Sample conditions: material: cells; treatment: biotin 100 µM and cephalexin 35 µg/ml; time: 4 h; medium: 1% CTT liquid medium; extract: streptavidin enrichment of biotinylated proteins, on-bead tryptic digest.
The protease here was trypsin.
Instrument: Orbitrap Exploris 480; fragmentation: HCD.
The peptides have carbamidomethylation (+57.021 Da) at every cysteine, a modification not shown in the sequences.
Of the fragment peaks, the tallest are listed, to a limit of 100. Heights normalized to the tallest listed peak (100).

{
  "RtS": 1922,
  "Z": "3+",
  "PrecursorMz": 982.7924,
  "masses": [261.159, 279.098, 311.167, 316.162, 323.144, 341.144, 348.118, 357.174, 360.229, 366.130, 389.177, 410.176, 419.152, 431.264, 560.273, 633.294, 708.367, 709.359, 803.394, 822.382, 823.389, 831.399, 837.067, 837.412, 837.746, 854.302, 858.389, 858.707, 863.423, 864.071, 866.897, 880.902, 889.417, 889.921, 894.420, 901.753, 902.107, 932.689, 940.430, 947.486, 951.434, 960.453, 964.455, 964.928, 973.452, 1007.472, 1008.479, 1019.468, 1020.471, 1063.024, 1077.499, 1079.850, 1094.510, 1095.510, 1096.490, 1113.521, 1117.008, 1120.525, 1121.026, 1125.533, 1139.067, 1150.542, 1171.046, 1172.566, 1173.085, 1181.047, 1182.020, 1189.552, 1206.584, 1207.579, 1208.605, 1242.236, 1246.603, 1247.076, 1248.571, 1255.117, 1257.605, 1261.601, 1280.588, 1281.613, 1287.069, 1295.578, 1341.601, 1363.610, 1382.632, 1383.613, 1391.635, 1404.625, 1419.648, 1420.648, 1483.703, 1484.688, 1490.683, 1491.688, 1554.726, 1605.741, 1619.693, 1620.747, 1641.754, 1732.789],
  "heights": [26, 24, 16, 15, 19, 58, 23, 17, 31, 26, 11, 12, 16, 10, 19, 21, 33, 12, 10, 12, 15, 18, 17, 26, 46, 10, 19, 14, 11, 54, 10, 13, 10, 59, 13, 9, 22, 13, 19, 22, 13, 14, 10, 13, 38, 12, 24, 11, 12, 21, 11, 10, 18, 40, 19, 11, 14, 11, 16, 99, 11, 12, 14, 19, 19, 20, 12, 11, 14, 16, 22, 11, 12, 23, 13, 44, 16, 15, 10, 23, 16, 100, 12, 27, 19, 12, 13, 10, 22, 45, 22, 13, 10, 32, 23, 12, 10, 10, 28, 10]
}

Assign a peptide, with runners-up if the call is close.
ENIPDQPCLFLCNHLSNADGFTLDR [0.99]

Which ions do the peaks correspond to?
{"341.144": "PDQ internal", "357.174": "b3", "708.367": "y6", "823.389": "y7", "858.389": "y15-NH3^2", "866.897": "y15^2", "894.420": "y8", "901.753": "y23^3", "940.430": "y16^2", "1008.479": "y9", "1077.499": "y10-H2O", "1095.510": "y10", "1117.008": "y19-NH3^2", "1125.533": "y19^2", "1181.047": "y20-NH3^2", "1189.552": "y20^2", "1208.605": "y11", "1247.076": "y21^2", "1287.069": "y22-NH3^2", "1295.578": "y22^2", "1619.693": "y14", "1732.789": "y15"}
Further peaks fit a co-eluting peptide: NAHSATTWSGQYVGGAEAR (2+, m/z 981.95): b3 323.144, b4 410.176, y6 560.273, y11 1094.510, y12 1280.588